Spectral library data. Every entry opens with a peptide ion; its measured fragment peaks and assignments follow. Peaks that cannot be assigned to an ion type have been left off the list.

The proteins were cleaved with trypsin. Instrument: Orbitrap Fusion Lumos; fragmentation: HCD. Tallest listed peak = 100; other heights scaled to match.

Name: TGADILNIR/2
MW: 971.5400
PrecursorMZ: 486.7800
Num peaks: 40
101.07 2 int. GA-28
129.07 4 int. GA
131.08 19 a_2
141.07 4 b_2-18
158.09 2 y_1-17
159.08 74 b_2
175.12 15 y_1
187.07 3 int. AD
199.18 2 int. IL-28
200.14 4 int. LN-28
201.12 9 int. DI-28
212.10 7 b_3-18
227.18 2 int. IL
228.14 7 int. LN
229.12 4 int. DI
230.12 17 b_3
244.10 10 int. GAD
271.18 6 y_2-17
288.21 9 y_2
300.16 3 int. ADI
327.13 6 b_4-18
341.22 4 int. ILN
342.21 2 int. DIL
345.14 30 b_4
357.18 3 int. GADI
385.22 8 y_3-17
402.25 29 y_3
430.23 7 a_5
440.22 3 b_5-18
456.25 3 int. DILN
458.23 4 b_5
477.77 2 prec-18^2
498.31 4 y_4-17
515.33 98 y_4
611.39 2 y_5-17
628.42 78 y_5
725.44 2 y_6-18
743.45 100 y_6
814.49 58 y_7
871.51 52 y_8
Assignment confidence: firm

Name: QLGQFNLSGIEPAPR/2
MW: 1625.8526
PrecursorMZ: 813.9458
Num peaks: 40
120.08 17 Imm-F
175.12 11 y_1
183.11 6 int. LS-18
186.09 25 int. GQ
201.12 12 int. LS
214.16 33 a_2
215.14 7 int. IE-28
224.14 10 b_2-18
225.12 9 b_2-17
228.14 10 int. NL
242.15 14 b_2
243.14 7 int. IE
255.15 17 y_2-17
272.17 24 y_2
282.15 8 b_3-17
299.17 28 b_3
409.23 11 b_4-18
410.20 26 b_4-17
423.24 7 y_4-17
440.26 89 y_4
551.30 7 y_5-18
556.30 6 b_5-18
557.28 10 b_5-17
569.31 26 y_5
671.32 7 b_6-17
682.39 7 y_6
739.42 50 y_7
784.41 16 b_7-17
804.94 68 prec-18^2
826.45 100 y_8
921.52 5 y_9-18
939.53 42 y_9
1036.56 7 y_10-17
1053.58 72 y_10
1169.61 7 b_11-18
1183.61 6 y_11-17
1200.65 66 y_11
1328.70 8 y_12
1368.71 6 y_13-17
1385.73 64 y_13
Assignment confidence: good

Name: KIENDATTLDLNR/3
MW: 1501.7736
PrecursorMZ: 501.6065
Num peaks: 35
175.12 14 y_1
185.09 4 int. TT-18
187.15 14 int. TL-28
201.13 6 int. LD-28
203.10 3 int. TT
215.14 5 int. TL
229.12 5 int. LD
230.08 3 int. ND
272.14 8 y_2-17
289.16 9 y_2
300.65 4 b_5^2
330.17 3 int. TLD
341.11 5 int. END-18
359.12 4 int. END
371.23 6 b_3
377.69 3 b_7-18^2
385.22 4 y_3-17
402.25 49 y_3
428.21 5 b_8-18^2
430.16 3 int. ENDA
468.25 5 b_4-17
485.27 5 b_4
517.28 100 y_4
582.29 4 b_5-18
583.28 8 b_5-17
600.30 38 b_5
630.36 52 y_5
654.31 5 b_6-17
671.35 16 b_6
731.41 39 y_6
754.38 15 b_7-18
772.39 6 b_7
832.46 17 y_7
855.43 12 b_8-18
873.43 7 b_8
Assignment confidence: good